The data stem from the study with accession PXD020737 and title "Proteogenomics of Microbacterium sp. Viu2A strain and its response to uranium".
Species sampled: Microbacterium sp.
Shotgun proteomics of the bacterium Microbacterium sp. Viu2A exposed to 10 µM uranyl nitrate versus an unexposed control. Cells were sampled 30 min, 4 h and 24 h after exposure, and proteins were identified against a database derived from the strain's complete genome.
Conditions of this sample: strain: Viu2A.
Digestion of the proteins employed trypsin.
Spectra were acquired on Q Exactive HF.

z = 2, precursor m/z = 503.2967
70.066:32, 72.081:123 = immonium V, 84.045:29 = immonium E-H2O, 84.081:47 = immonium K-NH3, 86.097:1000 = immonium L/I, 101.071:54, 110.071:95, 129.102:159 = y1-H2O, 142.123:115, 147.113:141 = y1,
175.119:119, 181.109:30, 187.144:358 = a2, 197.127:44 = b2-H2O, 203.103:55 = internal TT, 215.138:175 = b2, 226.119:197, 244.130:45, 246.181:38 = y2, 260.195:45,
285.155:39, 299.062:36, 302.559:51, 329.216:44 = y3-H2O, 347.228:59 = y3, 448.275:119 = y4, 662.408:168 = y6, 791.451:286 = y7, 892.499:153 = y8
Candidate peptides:
- ITETITTVK, secure
Formula: C44H80N10O16 | Theoretical neutral mass: 1004.5754 Da | Explained intensity: 78% | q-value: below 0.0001 | Residues the ladder does not order: T4-I5